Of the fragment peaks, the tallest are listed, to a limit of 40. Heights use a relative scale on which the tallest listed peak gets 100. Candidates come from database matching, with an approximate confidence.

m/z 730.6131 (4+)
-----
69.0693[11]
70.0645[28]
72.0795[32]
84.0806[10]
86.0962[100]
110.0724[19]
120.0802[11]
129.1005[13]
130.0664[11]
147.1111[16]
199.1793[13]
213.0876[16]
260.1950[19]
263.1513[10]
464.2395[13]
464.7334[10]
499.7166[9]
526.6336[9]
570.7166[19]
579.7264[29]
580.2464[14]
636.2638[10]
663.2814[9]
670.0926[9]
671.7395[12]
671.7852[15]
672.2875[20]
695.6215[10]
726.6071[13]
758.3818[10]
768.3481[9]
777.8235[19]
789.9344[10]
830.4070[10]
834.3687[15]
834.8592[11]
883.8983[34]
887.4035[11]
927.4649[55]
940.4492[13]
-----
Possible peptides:
1. EDAFRGDHDDIAPDLVIIPNHGFDLK, 90%
Molecular formula: C130H195N35O42; Precursor mass error: +1.2 ppm; Matched intensity: 77%; Backbone bonds with an ion: 11 of 25; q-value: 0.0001; Protein match: Nucleotide pyrophosphatase (HFX_0702, I3R2G5); Protein's organism: Haloferax mediterranei; Precursor neutral mass: 2918.423 Da; Residues whose order the peaks leave open: E1-D10, P13-D14, N20-D24
Labelled peaks: 70.0645 -> immonium P; 72.0795 -> immonium V; 84.0806 -> immonium K-NH3; 86.0962 -> immonium L/I; 110.0724 -> immonium H; 120.0802 -> immonium F; 129.1005 -> y1-H2O+; 147.1111 -> y1+; 213.0876 -> int PD; 260.1950 -> y2+; 464.2395 -> y8++; 526.6336 -> y14+++; 570.7166 -> b10-H2O++; 579.7264 -> b10++; 636.2638 -> b11++; 663.2814 -> b12-NH3++; 671.7852 -> b12++; 672.2875 -> b12++ isotope; 777.8235 -> b14++; 830.4070 -> y7+; 834.3687 -> b15++; 883.8983 -> b16++; 887.4035 -> b24+++; 927.4649 -> y8+; 940.4492 -> b17++

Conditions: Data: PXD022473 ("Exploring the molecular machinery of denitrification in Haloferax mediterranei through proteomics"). Organism: Haloferax mediterranei ATCC 33500. Digest: trypsin. These are CID spectra.